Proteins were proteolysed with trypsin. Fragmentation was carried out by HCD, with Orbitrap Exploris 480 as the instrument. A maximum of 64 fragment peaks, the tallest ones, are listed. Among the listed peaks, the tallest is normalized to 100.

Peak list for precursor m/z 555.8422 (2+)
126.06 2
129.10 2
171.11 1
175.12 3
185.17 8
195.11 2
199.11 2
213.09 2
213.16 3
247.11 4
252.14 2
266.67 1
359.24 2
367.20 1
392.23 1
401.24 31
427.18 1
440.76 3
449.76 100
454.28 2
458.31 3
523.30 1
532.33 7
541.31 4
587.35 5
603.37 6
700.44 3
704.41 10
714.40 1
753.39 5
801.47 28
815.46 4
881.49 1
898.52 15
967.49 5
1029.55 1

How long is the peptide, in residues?
10 residues.

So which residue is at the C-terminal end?
Residue: arginine (R).

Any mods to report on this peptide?
None to report.

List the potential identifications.
LVPPTAPFLR (prob. 0.99)

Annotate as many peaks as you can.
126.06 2 ?
129.10 2 ?
171.11 1 internal PT-CO
175.12 3 y(1)
185.17 8 a(2)
195.11 2 internal PP
199.11 2 internal PT
213.09 2 ?
213.16 3 b(2)
247.11 4 ?
252.14 2 ?
266.67 1 ?
359.24 2 ?
367.20 1 internal PPTA
392.23 1 y(7)-H2O^2+
401.24 31 y(7)^2+
427.18 1 ?
440.76 3 y(8)-H2O^2+
449.76 100 y(8)^2+
454.28 2 ?
458.31 3 ?
523.30 1 ?
532.33 7 y(4)
541.31 4 ?
587.35 5 ?
603.37 6 y(5)
700.44 3 ?
704.41 10 y(6)
714.40 1 ?
753.39 5 ?
801.47 28 y(7)
815.46 4 ?
881.49 1 y(8)-NH3
898.52 15 y(8)
967.49 5 ?
1029.55 1 ?
Likely also present: RSPLSPDVDLEVLAR (3+), giving 359.24 [y(3)] | 454.28 [b(4)] | 458.31 [y(4)] | 541.31 [b(5)] | 587.35 [y(5)] | 700.44 [y(6)] | 753.39 [b(7)] | 815.46 [y(7)] | 967.49 [b(9)]